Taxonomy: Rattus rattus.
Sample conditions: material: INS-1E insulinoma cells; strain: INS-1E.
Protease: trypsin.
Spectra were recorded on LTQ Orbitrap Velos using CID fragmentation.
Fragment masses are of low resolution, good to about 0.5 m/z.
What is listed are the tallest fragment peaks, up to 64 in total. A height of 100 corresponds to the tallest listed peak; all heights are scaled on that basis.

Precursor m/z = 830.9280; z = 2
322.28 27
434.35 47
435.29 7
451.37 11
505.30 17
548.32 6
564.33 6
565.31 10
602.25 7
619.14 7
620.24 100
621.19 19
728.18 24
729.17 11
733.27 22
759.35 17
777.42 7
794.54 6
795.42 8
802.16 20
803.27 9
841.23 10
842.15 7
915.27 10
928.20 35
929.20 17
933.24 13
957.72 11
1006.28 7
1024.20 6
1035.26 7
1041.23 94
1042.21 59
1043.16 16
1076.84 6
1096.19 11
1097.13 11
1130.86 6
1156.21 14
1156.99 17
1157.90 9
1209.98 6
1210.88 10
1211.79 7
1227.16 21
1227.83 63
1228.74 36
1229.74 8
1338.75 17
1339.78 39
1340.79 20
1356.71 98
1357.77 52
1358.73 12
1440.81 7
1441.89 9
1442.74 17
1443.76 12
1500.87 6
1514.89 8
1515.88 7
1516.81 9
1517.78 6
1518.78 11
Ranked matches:
1. [iTRAQ8plex]-EADLSLYNEFR, secure, 99%
Modified residues: an iTRAQ 8-plex tag on the N-terminus; Molecular formula: C67[13C]7H113N18[15N]O24; Calculated monoisotopic mass: 1659.8411 Da; Precursor error: +0.2 ppm; Bond coverage: 9 of 10; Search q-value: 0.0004; Measured neutral mass: 1659.841 Da; Order not shown by the fragments: F10-R11
Explained peaks:
322.28 y2
434.35 b1
435.29 b1 M+1
451.37 y3
505.30 b2
548.32 y4-NH3
565.31 y4
602.25 b3-H2O
620.24 b3
621.19 b3 M+1
728.18 y5
729.17 y5 M+1
733.27 b4
841.23 y6
842.15 y6 M+1
928.20 y7
929.20 y7 M+1
933.24 b6
1041.23 y8
1042.21 y8 M+1
1227.83 y10
1228.74 y10 M+1
1339.78 b9
1340.79 b9 M+1